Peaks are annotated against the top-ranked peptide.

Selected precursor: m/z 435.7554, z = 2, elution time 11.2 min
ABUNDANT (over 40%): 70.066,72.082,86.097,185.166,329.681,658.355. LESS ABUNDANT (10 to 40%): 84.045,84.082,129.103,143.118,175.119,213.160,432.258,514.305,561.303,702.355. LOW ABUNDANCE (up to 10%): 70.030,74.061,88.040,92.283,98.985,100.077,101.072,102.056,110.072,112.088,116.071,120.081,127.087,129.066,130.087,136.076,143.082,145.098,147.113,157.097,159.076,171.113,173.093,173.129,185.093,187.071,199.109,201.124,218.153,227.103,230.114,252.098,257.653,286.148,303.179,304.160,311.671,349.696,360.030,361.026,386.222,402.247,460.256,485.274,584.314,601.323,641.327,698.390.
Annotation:
175.12: y1 +R
304.16: y2 +E
432.26: y3 +K
561.30: y4 +E
658.36: y5 +P
329.68: y5++
386.22: y6++ +L
213.16: b2 +VL
641.33: y5-NH3
185.17: a2
199.11: int(PE-CO)
227.10: int(PE)
70.07: imm(P)
72.08: imm(V)
84.05: imm(E-H2O)
84.08: imm(K-NH3)
86.10: imm(L/I)
102.06: imm(E)
112.09: imm(R-NH3)
Candidate: VLPEKER, 0.99
Mods: none
Elemental formula: C38H67N11O12
Monoisotopic mass: 869.4971 Da
Backbone bonds with an ion: 6 of 6
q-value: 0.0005
From protein: ditrans,polycis-polyprenyl diphosphate synthase [(2E,6E)-farnesyldiphosphate specific] (FUG_LOCUS580529, A0A2H3G6X7)
Location: 22-28
Taxon: Gibberella zeae
Measured neutral mass: 869.496 Da

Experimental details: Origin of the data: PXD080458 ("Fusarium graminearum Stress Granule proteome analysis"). In terms of species, the sample is from Fusarium graminearum. The sample: extract: stress granule-enriched fraction. Digestion of the proteins employed trypsin. Mass spectrometer: Q Exactive.